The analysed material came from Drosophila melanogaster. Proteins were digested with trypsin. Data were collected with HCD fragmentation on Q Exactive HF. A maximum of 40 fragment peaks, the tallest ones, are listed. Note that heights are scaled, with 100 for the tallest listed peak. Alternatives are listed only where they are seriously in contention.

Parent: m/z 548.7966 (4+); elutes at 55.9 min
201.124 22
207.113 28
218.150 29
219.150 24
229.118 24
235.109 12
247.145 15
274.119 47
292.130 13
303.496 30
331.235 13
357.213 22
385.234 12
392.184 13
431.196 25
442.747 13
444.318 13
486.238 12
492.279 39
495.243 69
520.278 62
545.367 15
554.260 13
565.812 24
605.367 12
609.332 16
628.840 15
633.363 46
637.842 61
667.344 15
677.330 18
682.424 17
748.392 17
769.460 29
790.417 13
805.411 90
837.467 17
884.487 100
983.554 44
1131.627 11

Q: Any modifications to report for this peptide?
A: Yes, the peptide bears deamidation on N6.

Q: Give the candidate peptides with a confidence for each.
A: KVEYIN[Deamidated]GLGSFVDSHTLLAK
Estimated confidence: 0.99

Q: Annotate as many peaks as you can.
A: 884.487 (y8) | 805.411 (b7) | 520.278 (b4) | 637.842 (y12 2+) | 274.119 (internal-GSF-H2O) | 633.363 (b5) | 983.554 (y9) | 492.279 (y9 2+) | 769.460 (y7) | 218.150 (y2) | 207.113 (internal-SF-CO) | 565.812 (y10 2+) | 219.150 (internal-FV-CO) | 229.118 (internal-VE) | 357.213 (b3) | 201.124 (y2-NH3) | 682.424 (y6) | 748.392 (b6) | 609.332 (y11 2+) | 545.367 (y5) | 628.840 (y12-H2O 2+) | 247.145 (internal-FV) | 444.318 (y4) | 292.130 (internal-GSF) | 442.747 (y8 2+) | 392.184 (internal-VEY) | 331.235 (y3) | 385.234 (y7 2+) | 235.109 (internal-SF) | 605.367 (a5)